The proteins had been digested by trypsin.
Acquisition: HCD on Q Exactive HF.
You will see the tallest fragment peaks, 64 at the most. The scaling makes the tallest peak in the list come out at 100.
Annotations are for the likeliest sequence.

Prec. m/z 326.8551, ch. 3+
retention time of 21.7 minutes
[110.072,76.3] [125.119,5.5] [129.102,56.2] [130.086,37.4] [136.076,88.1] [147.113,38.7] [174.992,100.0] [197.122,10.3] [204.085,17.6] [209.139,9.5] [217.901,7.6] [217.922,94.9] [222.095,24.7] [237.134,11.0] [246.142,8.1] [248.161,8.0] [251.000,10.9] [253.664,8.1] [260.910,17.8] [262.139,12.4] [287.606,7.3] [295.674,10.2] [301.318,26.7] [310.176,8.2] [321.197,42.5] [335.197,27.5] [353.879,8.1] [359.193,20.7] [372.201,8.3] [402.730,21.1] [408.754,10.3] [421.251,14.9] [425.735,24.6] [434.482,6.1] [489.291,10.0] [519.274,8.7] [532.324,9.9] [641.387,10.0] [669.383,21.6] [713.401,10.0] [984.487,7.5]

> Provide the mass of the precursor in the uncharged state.
977.543 Da, the result of (m/z minus 1.00728) times 3.

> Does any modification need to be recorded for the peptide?
No, nothing to report.

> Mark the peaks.
147.11  y1
310.18  y2
421.25  y6++
237.13  b2
197.12  b3++
253.66  b4++
669.38  b5
335.20  b5++
129.10  y1-H2O
130.09  y1-NH3
489.29  b4-NH3
209.14  a2
641.39  a5
532.32  internal-VRLY
110.07  imm. H
136.08  imm. Y

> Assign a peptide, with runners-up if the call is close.
HVRLYYK
Match confidence: 0.99

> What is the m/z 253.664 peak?
The peak at m/z 253.664 belongs to b4++, i.e. the first 4 residues (HVRL), charge 2+.

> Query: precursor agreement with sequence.
Against the calculated m/z of 326.8555, the error is -1.2 ppm.

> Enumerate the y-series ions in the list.
y1, y2 and y6.